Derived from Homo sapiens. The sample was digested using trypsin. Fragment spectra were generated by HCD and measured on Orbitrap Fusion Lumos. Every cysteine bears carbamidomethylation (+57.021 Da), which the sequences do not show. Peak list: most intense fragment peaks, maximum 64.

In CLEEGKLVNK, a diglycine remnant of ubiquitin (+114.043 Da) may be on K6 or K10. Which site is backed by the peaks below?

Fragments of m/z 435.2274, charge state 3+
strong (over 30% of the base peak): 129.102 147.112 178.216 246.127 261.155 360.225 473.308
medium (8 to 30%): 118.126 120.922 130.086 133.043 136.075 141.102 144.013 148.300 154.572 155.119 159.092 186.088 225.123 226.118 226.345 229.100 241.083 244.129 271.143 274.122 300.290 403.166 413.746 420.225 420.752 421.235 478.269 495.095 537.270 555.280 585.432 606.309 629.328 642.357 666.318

It sits on K6: CLEEGK[GG]LVNK. The evidence from y1 at 147.112, y3 at 360.225 and y4 at 473.308 fits K6 and not K10.

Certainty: secure, 99%
Fragment annotation: 129.102 is y1-H2O, 130.086 is y1-NH3, 133.043 is a1, 147.112 is y1, 244.129 is y2-NH3, 246.127 is a2, 261.155 is y2, 274.122 is b2, 360.225 is y3, 403.166 is b3, 473.308 is y4